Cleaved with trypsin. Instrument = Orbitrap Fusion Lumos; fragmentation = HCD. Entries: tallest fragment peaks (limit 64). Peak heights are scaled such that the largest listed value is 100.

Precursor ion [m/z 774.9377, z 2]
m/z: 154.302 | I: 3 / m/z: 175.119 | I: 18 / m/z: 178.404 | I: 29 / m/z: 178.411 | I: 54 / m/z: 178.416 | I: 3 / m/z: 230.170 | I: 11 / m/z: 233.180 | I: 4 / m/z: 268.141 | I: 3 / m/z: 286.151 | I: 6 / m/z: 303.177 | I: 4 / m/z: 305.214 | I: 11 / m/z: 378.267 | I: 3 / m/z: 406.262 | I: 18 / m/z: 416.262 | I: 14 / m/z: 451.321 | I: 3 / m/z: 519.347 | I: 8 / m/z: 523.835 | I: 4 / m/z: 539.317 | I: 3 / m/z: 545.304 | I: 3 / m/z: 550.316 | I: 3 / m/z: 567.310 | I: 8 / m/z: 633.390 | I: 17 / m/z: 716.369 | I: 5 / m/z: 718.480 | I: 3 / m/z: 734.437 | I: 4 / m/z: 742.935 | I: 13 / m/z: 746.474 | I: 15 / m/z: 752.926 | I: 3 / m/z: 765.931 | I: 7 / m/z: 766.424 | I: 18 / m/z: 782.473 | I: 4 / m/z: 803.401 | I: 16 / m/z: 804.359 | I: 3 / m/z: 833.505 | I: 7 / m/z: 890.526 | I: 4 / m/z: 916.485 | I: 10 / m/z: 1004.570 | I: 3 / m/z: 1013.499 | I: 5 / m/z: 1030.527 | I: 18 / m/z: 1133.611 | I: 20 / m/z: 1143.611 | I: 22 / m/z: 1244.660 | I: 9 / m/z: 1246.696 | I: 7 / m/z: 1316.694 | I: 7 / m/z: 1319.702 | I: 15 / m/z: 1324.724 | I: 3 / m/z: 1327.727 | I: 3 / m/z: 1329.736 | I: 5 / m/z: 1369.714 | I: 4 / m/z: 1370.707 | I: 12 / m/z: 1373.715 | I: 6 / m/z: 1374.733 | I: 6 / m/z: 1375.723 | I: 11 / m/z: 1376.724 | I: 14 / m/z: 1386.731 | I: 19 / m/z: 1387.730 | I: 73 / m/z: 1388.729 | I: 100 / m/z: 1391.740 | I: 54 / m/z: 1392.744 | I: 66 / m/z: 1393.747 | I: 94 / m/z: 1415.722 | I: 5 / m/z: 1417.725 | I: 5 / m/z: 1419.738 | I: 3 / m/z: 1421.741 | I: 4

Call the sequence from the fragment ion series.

Precursor m/z = 774.9377, charge = 2+, neutral mass = 1547.861 Da.

The y series is read from the C-terminus and starts from water plus a proton (19.018):
y1 175.119: +156.101 = R
y2 303.177: +128.058 = Q
y3 416.262: +113.085 = L/I
y4 545.304: +129.042 = E
y6 716.369: +171.065 = a mass that would fit G + N
y7 803.401: +87.032 = S
y8 916.485: +113.084 = L/I
y9 1030.527: +114.042 = N
y10 1143.611: +113.084 = L/I
From: last y ion; to: whole peptide (MH+); difference: 405.26 = T with the terminal +304.21

b series | from N-terminus | start H+ (1.007):
b1 406.262: +405.255 = T with the terminal +304.21
b2 519.347: +113.085 = L/I
b3 633.390: +114.043 = N
b4 746.474: +113.084 = L/I
b5 833.505: +87.031 = S
b6 890.526: +57.021 = G
b7 1004.570: +114.044 = N
b8 1133.611: +129.041 = E
b9 1246.696: +113.085 = L/I
From the last b ion to the whole peptide (MH+, less water): 284.16 = a mass that would fit Q + R

The peptide matched here is (tmtpro)-TLNISGNEIQR; its mass is calculated as 1547.859 Da. The steps do not tell L from I, so the letters chosen there are not shown by the ladders.

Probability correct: 0.99
Annotated peaks: y1 = 175.119; y2 = 303.177; y3 = 416.262; y4 = 545.304; y6 = 716.369; y7 = 803.401; y8 = 916.485; y9 = 1030.527; y10 = 1143.611; b1 = 406.262; b2 = 519.347; b3 = 633.390; b4 = 746.474; b5 = 833.505; b6 = 890.526; b7 = 1004.570; b8 = 1133.611; b9 = 1246.696; y2-NH3 = 286.151; y9-NH3 = 1013.499; a1 = 378.267; a4 = 718.480; precursor-H2O++ = 765.931; precursor-NH3++ = 766.424; intact tag = 305.214